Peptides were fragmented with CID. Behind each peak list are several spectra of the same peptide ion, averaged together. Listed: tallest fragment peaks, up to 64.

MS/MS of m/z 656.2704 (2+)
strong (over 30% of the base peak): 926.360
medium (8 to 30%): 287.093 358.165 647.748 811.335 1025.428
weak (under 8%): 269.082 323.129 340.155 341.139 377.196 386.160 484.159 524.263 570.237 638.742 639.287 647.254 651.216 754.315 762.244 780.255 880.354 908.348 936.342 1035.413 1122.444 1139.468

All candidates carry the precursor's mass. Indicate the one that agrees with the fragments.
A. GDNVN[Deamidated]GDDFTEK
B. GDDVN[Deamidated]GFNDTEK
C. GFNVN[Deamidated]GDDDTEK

Choice A, GDNVN[Deamidated]GDDFTEK. Match counts for b and y ions: 11 for A, 3 for B and 1 for C.

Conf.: 99%
Peak annotations: 269.08 -> b3-H2O, 287.09 -> b3, 358.17 -> a4, 377.20 -> y3, 386.16 -> b4, 484.16 -> b5-NH3, 524.26 -> y4, 570.24 -> y10 2+, 639.29 -> y5, 647.25 -> precursor-H2O 2+, 647.75 -> precursor-NH3 2+, 754.32 -> y6, 811.34 -> y7, 908.35 -> y8-H2O, 926.36 -> y8, 1025.43 -> y9, 1122.44 -> y10-NH3, 1139.47 -> y10